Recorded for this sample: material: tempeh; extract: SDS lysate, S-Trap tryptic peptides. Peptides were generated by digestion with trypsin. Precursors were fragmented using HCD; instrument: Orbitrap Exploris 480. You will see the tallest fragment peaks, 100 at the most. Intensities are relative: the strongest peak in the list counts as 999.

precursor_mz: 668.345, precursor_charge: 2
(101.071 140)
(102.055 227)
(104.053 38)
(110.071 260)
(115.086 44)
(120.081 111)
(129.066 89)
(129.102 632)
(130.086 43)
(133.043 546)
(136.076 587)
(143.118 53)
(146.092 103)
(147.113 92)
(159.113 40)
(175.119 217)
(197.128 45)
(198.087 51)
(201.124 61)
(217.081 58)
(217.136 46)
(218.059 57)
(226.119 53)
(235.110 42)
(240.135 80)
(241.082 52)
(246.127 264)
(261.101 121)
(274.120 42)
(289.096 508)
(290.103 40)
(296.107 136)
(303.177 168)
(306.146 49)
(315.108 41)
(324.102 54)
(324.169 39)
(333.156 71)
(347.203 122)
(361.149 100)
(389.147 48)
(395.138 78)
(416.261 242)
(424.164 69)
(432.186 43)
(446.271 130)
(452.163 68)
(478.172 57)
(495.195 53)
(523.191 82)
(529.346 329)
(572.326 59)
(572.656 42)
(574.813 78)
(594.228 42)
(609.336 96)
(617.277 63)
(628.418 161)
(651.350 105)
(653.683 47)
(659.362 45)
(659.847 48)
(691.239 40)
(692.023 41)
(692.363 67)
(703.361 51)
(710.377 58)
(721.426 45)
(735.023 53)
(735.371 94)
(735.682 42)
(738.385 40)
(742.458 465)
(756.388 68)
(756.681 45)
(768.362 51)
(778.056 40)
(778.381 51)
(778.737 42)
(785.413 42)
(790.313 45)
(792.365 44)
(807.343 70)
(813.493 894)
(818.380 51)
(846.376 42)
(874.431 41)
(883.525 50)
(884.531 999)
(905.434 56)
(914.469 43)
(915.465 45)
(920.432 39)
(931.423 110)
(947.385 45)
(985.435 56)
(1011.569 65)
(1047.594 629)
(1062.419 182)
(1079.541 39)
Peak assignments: 101.071 a2; 129.066 b2; 133.043 imm C(cam); 136.076 imm Y; 175.119 y1; 218.059 GC(cam) internal; 235.110 YA internal; 261.101 a3; 289.096 b3; 296.107 C(cam)Y-CO internal; 303.177 y2; 306.146 YAA internal; 324.102 C(cam)Y internal; 395.138 C(cam)YA internal; 416.261 y3; 424.164 a4; 452.163 b4; 523.191 b5; 529.346 y4; 594.228 b6; 628.418 y5; 742.458 y6; 790.313 b8-NH3; 807.343 b8; 813.493 y7; 884.531 y8; 920.432 b9; 1047.594 y9
Ranked matches:
1. AGC(cam)YAANVIIQR [very strong]
Calculated mass: 1334.6765 Da
Matched intensity: 56%
Cleavages seen: 10 of 11
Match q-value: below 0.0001
Measured neutral mass: 1334.675 Da
Order not shown by the fragments: A1-G2
Apparently also in the isolation window: KVDEYGNVEKQTDEYGNPVHAASVTYVATR, charge 5, m/z 668.93; its peaks: 347.203 y3; 446.271 y4; 609.336 y5; 905.434 b8